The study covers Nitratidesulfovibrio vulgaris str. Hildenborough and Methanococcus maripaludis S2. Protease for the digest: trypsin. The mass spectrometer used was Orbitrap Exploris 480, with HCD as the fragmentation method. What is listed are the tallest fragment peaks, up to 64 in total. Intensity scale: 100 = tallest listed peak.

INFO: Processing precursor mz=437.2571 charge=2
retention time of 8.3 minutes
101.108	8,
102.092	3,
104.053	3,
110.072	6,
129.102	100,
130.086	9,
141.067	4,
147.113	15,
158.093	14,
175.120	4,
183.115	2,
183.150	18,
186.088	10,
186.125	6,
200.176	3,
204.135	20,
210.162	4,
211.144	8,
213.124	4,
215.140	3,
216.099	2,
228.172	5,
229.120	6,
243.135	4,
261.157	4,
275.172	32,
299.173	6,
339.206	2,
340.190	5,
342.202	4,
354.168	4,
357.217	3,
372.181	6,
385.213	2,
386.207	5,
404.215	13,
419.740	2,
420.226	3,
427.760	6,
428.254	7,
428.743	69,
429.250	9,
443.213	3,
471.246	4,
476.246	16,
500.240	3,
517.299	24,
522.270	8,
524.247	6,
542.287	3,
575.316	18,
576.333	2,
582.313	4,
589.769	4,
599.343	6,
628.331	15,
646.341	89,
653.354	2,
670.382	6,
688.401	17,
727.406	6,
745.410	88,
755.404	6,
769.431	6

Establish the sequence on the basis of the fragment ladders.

The 2+ precursor at m/z 437.2571 corresponds to a neutral mass of 872.500 Da.

Starting from water plus a proton (19.018), the y series reads from the C-terminus:
y1 147.113: +128.095 = K
y2 204.135: +57.022 = G
y3 275.172: +71.037 = A
y4 404.215: +129.043 = E
y5 517.299: +113.084 = L/I
y6 646.341: +129.042 = E
y7 745.410: +99.069 = V
Whole peptide (MH+) minus the last y ion: 128.10 = K

The b ladder begins at 1.007 (a proton) and is read from the N-terminus:
b2 228.172: +227.165 = a gap consistent with K + V
b3 357.217: +129.045 = E
b5 599.343: +242.126 = a gap consistent with E + L/I, or K + N
b6 670.382: +71.039 = A
b7 727.406: +57.024 = G
Subtracting water and the last b ion from MH+: 128.09 = K

The match is the peptide KVELEAGK. Its calculated mass is 872.497 Da. The masses do not tell L from I, so that choice is not read from the ladders.

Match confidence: 99%
Peak labels: 101.108 a1; 129.102 y1-H2O; 130.086 y1-NH3; 147.113 y1; 186.125 y2-H2O; 200.176 a2; 204.135 y2; 210.162 b2-H2O; 211.144 b2-NH3; 215.140 internal-EL-CO; 228.172 b2; 229.120 internal-VE; 243.135 internal-EL; 275.172 y3; 339.206 b3-H2O; 340.190 b3-NH3; 342.202 internal-VEL; 357.217 b3; 386.207 y4-H2O; 404.215 y4; 428.254 precursor-H2O++; 428.743 precursor-NH3++; 443.213 internal-ELEA; 471.246 internal-VELE; 517.299 y5; 582.313 b5-NH3; 599.343 b5; 628.331 y6-H2O; 646.341 y6; 653.354 b6-NH3; 670.382 b6; 727.406 b7; 745.410 y7